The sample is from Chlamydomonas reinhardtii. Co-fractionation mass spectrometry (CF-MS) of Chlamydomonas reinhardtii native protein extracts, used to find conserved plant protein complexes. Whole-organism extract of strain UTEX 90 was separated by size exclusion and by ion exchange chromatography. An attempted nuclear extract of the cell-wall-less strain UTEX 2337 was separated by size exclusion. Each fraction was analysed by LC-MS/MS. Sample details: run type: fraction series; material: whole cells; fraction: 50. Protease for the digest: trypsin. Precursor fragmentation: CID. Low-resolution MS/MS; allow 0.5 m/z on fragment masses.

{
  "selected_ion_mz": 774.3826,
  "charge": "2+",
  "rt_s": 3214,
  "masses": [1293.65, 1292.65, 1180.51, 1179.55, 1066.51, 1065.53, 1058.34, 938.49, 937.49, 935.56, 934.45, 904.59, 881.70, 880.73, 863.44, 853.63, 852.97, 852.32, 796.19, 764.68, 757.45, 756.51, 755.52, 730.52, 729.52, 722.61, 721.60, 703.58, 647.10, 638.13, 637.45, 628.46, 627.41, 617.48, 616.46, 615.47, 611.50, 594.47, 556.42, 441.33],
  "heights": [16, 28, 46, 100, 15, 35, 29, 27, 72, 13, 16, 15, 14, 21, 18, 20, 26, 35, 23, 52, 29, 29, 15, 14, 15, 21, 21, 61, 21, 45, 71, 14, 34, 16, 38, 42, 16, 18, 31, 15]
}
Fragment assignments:
* 441.33 = y3 +MYK
* 556.42 = y4 +D
* 627.41 = y5 +A
* 937.49 = y7 +YF
* 1065.53 = y8 +Q
* 1179.55 = y9 +N
* 1292.65 = y10 +L
* 647.10 = y10++
* 703.58 = y11++ +L
* 611.50 = b6
* 594.47 = b6-NH3
* 756.51 = b7-H2O
* 904.59 = b8-NH3
* 628.46 = y5 iso1
* 938.49 = y7 iso1
* 1066.51 = y8 iso1
* 1180.51 = y9 iso1
* 1293.65 = y10 iso1
Match: AALLNQYFADMYK
P(correct): 99%
Mods: none; Chemical formula: C72H106N16O20S; Monoisotopic mass: 1546.7490 Da; Share of listed intensity explained: 50%; Protein: glutamate--tRNA ligase (CHLRE_11g467547v5, A8JF35); Position in protein: 253-265; Organism: Chlamydomonas reinhardtii; Observed mass: 1546.751 Da; Stretches of unproven order: Y7-F8, M11-K13